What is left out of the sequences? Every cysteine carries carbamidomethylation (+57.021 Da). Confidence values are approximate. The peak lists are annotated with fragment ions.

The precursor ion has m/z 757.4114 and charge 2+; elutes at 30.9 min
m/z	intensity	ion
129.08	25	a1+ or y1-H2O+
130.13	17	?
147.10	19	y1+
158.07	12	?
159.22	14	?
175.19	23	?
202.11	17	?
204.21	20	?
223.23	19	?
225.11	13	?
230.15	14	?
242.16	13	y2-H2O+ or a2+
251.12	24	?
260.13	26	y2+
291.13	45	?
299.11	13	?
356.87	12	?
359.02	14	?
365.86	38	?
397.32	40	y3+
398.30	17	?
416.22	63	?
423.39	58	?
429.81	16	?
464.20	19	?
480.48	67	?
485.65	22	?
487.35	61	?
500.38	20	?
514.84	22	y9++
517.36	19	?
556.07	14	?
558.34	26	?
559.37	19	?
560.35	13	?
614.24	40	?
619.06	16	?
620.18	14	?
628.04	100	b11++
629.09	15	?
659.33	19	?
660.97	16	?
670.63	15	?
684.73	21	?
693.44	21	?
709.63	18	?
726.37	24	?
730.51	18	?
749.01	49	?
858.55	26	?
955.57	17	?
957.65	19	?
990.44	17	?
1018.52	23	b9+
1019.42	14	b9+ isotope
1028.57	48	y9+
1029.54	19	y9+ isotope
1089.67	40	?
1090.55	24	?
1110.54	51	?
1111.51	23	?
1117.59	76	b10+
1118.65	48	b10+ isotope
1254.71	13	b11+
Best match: RISELTGCTVHLK (99%)
Modified residues: only the fixed ones
Chemical formula: C64H112N20O20S
Theoretical neutral mass: 1512.8082 Da
Explained intensity: 28%
Bond coverage: 5 of 12
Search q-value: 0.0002
Protein: Threonine synthase (thrC, A0R220)
Residues: 46-58
Protein's organism: Mycolicibacterium smegmatis
Stretches of unproven order: R1-E4, L5-T9

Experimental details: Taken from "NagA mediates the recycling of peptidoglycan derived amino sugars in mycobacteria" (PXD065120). The sample originates from Mycolicibacterium smegmatis. Whole-cell proteomics of Mycobacterium smegmatis wild type and a nagA deletion mutant grown in 7H9 medium to mid-exponential phase. The study asks how loss of the GlcNAc-6-P deacetylase NagA changes cell wall related protein abundance. Sample conditions: material: whole cells; medium: Middlebrook 7H9; time: mid-exponential phase (OD600 0.8); genotype: wild type. Enzyme: trypsin. Analysis was carried out on Orbitrap Fusion. Fragment masses are of low resolution, good to about 0.5 m/z.